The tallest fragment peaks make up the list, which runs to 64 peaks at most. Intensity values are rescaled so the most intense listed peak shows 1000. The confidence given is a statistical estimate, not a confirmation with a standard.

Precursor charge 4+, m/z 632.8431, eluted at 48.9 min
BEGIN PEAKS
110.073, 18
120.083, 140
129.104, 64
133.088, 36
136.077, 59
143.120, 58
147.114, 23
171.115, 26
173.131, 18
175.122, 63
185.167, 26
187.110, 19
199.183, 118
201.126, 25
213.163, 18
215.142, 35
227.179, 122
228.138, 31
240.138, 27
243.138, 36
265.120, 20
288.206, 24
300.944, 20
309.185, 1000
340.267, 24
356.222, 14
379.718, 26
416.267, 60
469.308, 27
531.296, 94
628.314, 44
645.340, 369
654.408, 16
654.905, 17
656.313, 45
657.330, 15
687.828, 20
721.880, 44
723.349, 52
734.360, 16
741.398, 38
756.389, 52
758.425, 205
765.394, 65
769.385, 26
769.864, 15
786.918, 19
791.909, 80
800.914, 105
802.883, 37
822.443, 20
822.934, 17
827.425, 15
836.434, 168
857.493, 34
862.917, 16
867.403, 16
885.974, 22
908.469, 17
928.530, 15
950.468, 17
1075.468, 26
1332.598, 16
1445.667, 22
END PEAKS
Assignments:
- 175.122: y1 +R
- 288.206: y2 +I
- 416.267: y3 +Q
- 531.296: y4 +D
- 645.340: y5 +N
- 758.425: y6 +L
- 379.718: y6²⁺
- 857.493: y7 +V
- 928.530: y8 +A
- 227.179: b2 +LI
- 340.267: b3 +I
- 469.308: b4 +E
- 721.880: b12²⁺
- 765.394: b13²⁺ +S
- 800.914: b14²⁺ +A
- 836.434: b15²⁺ +A
- 885.974: b16²⁺ +V
- 628.314: y5-NH3
- 741.398: y6-NH3
- 756.389: b13-H2O²⁺
- 791.909: b14-H2O²⁺
- 827.425: b15-H2O²⁺
- 199.183: a2
- 143.120: int AV-CO
- 171.115: int AV
- 185.167: int VL-CO
- 213.163: int VL
- 215.142: int IE-CO
- 228.138: int LN
- 243.138: int IE
- 356.222: int IIE
- 110.073: imm H
- 120.083: imm F
- 136.077: imm Y
Interpretation: LIIEKPFGHDYESAAVLNDQIR - 99%
Mods: none | Backbone bonds with an ion: 13 of 21 | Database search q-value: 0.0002 | Source protein: Glucose-6-phosphate 1-dehydrogenase (zwf, A0A2R8A1H6) | Protein positions: 145-166 | Taxon: Carnobacterium divergens | Order not fixed by the main ion series: K5-E12

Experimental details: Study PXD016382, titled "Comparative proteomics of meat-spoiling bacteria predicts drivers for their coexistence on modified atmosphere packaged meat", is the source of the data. Experimental condition: material: bacterial cells; medium: meat simulation medium; time: exponential growth phase. Proteolytic enzyme: trypsin. Instrument and fragmentation method: Q Exactive HF-X, HCD.